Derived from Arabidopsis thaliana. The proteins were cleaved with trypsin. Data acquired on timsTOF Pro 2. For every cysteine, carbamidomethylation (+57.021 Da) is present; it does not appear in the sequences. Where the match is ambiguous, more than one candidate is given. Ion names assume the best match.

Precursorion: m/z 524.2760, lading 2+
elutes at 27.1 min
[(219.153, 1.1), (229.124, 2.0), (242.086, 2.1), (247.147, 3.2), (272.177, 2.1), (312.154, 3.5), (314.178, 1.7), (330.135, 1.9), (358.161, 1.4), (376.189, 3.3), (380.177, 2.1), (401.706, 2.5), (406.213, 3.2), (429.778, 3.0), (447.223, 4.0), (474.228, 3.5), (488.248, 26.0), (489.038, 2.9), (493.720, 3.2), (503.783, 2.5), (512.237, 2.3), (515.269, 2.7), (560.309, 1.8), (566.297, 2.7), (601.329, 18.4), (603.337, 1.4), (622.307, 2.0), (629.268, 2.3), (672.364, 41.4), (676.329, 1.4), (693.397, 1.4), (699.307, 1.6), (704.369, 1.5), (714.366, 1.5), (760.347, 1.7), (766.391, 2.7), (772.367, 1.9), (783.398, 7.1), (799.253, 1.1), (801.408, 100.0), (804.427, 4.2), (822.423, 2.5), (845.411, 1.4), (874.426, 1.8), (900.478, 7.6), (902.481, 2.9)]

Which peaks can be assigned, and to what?
272.177: y2 +PR | 488.248: y4 +SE | 601.329: y5 +L | 672.364: y6 +A | 801.408: y7 +E | 900.478: y8 +V | 247.147: b2 +FV | 376.189: b3 +E | 447.223: b4 +A | 560.309: b5 +L | 783.398: y7-H2O | 219.153: a2 | 515.269: prec-H2O^2+

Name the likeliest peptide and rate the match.
FVEALSEPR
Probability: 0.99